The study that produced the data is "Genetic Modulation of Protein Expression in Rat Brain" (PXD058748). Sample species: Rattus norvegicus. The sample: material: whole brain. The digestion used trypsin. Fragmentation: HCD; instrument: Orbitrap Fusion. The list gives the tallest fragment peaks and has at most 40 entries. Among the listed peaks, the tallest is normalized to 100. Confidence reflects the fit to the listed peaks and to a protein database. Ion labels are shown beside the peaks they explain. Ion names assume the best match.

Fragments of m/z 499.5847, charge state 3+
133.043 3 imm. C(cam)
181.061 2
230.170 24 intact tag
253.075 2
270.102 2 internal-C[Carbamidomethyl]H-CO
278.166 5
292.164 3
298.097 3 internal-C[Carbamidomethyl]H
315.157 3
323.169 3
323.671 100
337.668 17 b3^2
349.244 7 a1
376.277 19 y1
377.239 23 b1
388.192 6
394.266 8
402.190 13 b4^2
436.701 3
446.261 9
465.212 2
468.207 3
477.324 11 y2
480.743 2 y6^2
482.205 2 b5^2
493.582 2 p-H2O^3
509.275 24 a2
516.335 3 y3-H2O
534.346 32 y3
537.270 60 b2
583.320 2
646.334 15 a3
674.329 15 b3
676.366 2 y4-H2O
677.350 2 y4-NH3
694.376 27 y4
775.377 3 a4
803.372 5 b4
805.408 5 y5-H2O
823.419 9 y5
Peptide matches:
#1 [TMT6plex]-FC[Carbamidomethyl]HEC[Carbamidomethyl]GTK[TMT6plex] (0.99)
PTMs: a TMT 6/10/11-plex tag on the N-terminus, carbamidomethylation on C2, carbamidomethylation on C5 and a TMT 6/10/11-plex tag on K8 | Molecular formula: C58[13C]8H103N15[15N]2O18S2 | Intensity explained: 69% | Bond coverage: 7 of 7 | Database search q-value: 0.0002 | Protein: Zinc finger C2HC domain-containing protein 1A (Zc2hc1a, A0A8I6AU51) | Position in protein: 360-367 | Protein's organism: Rattus norvegicus